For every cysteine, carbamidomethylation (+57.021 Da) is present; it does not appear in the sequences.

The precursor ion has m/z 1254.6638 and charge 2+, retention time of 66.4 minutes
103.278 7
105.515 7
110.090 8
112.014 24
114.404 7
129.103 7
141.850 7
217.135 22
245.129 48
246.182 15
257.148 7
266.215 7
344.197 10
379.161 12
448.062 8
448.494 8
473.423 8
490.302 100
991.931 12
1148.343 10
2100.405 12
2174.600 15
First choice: YGSALISHGFLNEATASVSLPFVK (confidence 0.60)
Neutral mass: 2507.313 Da
Annotated peaks: 129.103 = y1-H2O+; 246.182 = y2+; 344.197 = PFV internal; 379.161 = b4+; 490.302 = y4+

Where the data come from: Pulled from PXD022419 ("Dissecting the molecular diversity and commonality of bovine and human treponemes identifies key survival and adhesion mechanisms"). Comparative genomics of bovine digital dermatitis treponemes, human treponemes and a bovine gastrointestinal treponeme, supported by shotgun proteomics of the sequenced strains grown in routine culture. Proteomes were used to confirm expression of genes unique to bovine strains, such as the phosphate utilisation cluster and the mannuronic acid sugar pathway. The sample: organism: Treponema pedis; material: cell pellet. Enzymatic digestion was performed using trypsin. Which instrument? Q Exactive.